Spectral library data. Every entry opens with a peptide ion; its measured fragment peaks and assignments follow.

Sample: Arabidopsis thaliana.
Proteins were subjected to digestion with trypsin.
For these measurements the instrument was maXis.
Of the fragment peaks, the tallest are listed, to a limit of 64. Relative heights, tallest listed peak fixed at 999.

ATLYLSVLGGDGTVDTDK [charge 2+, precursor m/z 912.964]
260.127 → 56
268.164 → 113 (b(3)-H2O)
286.177 → 70 (b(3))
318.149 → 87
377.173 → 63
380.155 → 63
390.234 → 66
436.260 → 81
438.246 → 62
449.237 → 79 (b(4))
478.212 → 78 (y(4))
529.306 → 56
534.324 → 135
544.315 → 76 (b(5)-H2O)
562.326 → 144 (b(5))
599.332 → 57
617.332 → 220
618.838 → 81
631.320 → 184
654.357 → 72
685.380 → 71
712.366 → 71
712.401 → 93
720.466 → 78
729.327 → 52
730.412 → 323 (b(7)-H2O)
735.361 → 171 (y(7))
735.480 → 77
748.424 → 66 (b(7))
763.483 → 170
765.488 → 78
772.468 → 67
787.439 → 89
793.381 → 85
805.415 → 66
825.486 → 95
831.392 → 51
834.316 → 46
843.498 → 64 (b(8)-H2O)
850.366 → 95
861.508 → 67 (b(8))
873.402 → 49
882.419 → 53
900.523 → 129 (b(9)-H2O)
901.446 → 95
906.479 → 90
907.401 → 284 (y(9))
909.901 → 115
910.497 → 219
947.432 → 74
964.419 → 999 (y(10))
1019.432 → 107
1077.509 → 351 (y(11))
1102.545 → 69
1103.544 → 84
1176.577 → 158 (y(12))
1237.539 → 57
1263.612 → 210 (y(13))
1264.596 → 208
1272.702 → 111
1274.743 → 114
1376.694 → 108 (y(14))
1405.675 → 87
1480.677 → 55
Probability correct: 99%

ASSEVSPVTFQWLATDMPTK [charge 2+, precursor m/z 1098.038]
210.028 → 144
345.213 → 471 (y(3))
347.202 → 163
375.151 → 282 (b(4))
428.204 → 106
444.170 → 227
445.224 → 230
456.207 → 304 (b(5)-H2O)
462.182 → 106
474.221 → 456 (b(5))
476.256 → 203 (y(4))
525.230 → 284
533.258 → 202 (a(6))
543.239 → 300 (b(6)-H2O)
561.250 → 650 (b(6))
591.283 → 336 (y(5))
640.309 → 116
658.313 → 140 (b(7))
680.366 → 149
692.319 → 193 (y(6))
737.291 → 109
739.361 → 211 (b(8)-H2O)
757.364 → 264 (b(8))
763.367 → 623 (y(7))
817.917 → 368 (y(14)++)
858.414 → 169 (b(9))
860.429 → 292
861.915 → 115
865.957 → 117
875.460 → 327
891.450 → 137
908.951 → 140
909.962 → 208
917.755 → 116
938.417 → 125
948.426 → 174
986.468 → 119
1005.486 → 267 (b(10))
1037.398 → 137
1054.512 → 116
1062.513 → 241 (y(9))
1062.550 → 122
1080.520 → 113
1087.539 → 106
1089.519 → 376 (precursor-NH3++)
1095.532 → 591
1095.617 → 273
1100.031 → 407
1100.596 → 227
1102.451 → 115
1103.526 → 131
1112.478 → 139
1191.586 → 113
1223.107 → 127
1267.051 → 116
1338.657 → 122
1339.219 → 122
1431.707 → 174
1438.698 → 434 (y(12))
1439.729 → 117
1634.827 → 999 (y(14))
1636.832 → 393
1721.845 → 693 (y(15))
1822.922 → 149
Probability correct: 99%

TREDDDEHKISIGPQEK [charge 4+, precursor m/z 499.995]
223.155 → 202
258.148 → 334 (y(2)-H2O)
265.164 → 212
267.107 → 223
272.172 → 296
301.129 → 376
312.151 → 281
318.094 → 276
354.184 → 189
356.171 → 307
359.206 → 263 (a(3))
373.217 → 189
375.206 → 249
382.135 → 216 (internal-DEH)
387.192 → 489 (b(3))
388.294 → 217
393.680 → 187
400.267 → 349
411.694 → 201
468.257 → 202
471.233 → 260
471.307 → 194
485.214 → 369
496.265 → 212
498.248 → 410
502.224 → 602 (b(4))
503.266 → 594
508.208 → 208
532.324 → 512
542.237 → 276
542.266 → 225
555.326 → 206
558.286 → 964 (y(5))
563.743 → 606 (b(9)++)
564.266 → 244
568.252 → 451
570.309 → 225
572.353 → 999
575.371 → 221
579.306 → 234
581.283 → 238
586.260 → 268
590.350 → 331
603.363 → 588
617.268 → 590
620.278 → 206 (b(10)++)
621.354 → 197
660.297 → 203
672.328 → 901
672.377 → 359
676.346 → 318
685.432 → 404
690.393 → 208
704.327 → 182
705.380 → 196
708.363 → 302
732.286 → 833 (b(6))
740.342 → 252 (b(13)-NH3++)
776.409 → 373
796.467 → 190
818.454 → 761
861.318 → 301 (b(7))
998.385 → 414 (b(8))
1015.410 → 249
Probability correct: 99%

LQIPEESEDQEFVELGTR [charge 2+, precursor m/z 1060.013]
228.603 → 17
242.150 → 192 (b(2))
333.187 → 199 (y(3))
343.232 → 87
355.233 → 394 (b(3))
415.128 → 77
428.220 → 61
446.274 → 134 (y(4))
474.230 → 73
491.308 → 126
517.273 → 75
575.311 → 200 (y(5))
601.415 → 99
620.311 → 41
633.329 → 104
650.342 → 56
674.376 → 71 (y(6))
692.365 → 42 (b(6)-H2O)
711.375 → 73
715.370 → 78
722.239 → 56
730.414 → 55
797.412 → 62 (b(7))
812.348 → 49
829.357 → 65
838.330 → 73
847.931 → 65
860.462 → 65
882.898 → 999 (y(15)++)
894.468 → 67
906.358 → 29
907.435 → 49
934.501 → 200
939.444 → 390 (y(16)++)
963.476 → 35
993.437 → 55
1011.514 → 65
1028.004 → 60
1039.996 → 57
1048.465 → 60
1048.499 → 64
1050.507 → 182
1051.472 → 93
1058.031 → 179
1062.039 → 183
1062.526 → 453
1064.610 → 64
1066.053 → 60
1079.555 → 77
1117.625 → 106
1193.589 → 79 (y(10))
1280.684 → 140
1415.608 → 73
1429.328 → 70
1483.691 → 63
1538.723 → 62 (y(13))
1544.692 → 60 (b(13))
1545.722 → 79
1764.801 → 719 (y(15))
1787.825 → 60
Probability correct: 99%